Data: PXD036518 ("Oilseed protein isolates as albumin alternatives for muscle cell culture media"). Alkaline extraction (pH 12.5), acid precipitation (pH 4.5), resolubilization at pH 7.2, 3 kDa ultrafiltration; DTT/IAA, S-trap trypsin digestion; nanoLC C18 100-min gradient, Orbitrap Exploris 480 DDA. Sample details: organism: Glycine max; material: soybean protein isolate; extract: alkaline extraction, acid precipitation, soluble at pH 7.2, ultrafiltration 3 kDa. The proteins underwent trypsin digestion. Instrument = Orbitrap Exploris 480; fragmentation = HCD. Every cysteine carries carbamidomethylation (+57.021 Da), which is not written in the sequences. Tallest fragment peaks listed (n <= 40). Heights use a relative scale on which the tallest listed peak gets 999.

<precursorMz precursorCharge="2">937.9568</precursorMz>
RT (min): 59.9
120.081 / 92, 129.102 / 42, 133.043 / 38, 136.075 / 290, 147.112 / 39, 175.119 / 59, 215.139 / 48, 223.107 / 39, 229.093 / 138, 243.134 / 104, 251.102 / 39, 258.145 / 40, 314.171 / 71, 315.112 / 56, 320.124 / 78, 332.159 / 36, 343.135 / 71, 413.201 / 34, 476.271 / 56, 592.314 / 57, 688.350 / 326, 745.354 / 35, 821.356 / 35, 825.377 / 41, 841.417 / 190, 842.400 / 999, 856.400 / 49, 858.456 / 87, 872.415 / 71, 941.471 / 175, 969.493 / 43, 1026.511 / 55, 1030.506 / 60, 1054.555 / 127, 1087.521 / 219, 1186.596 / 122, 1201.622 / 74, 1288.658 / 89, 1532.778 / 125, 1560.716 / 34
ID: NNNPFSFLVPPQESQ[Deamidated]R
Assignment confidence: possible
Other possibilities: NNNPFSFLVPPQ[Deamidated]ESQR - possible
From protein: Glycinin G2 (GY2, P04405)
Location: 466-481
Taxon: Glycine max
Labelled peaks, taking the likeliest candidate: 175.119 y1 | 745.354 y6 | 842.400 y7 | 941.471 y8 | 1054.555 y9 | 1201.622 y10 | 1288.658 y11 | 1532.778 y13 | 229.093 b2 | 343.135 b3 | 821.356 b7 | 825.377 y7-17 | 592.314 y10-18(2+) | 872.415 y15-17(2+) | 332.159 int PFS | 120.081 immonium F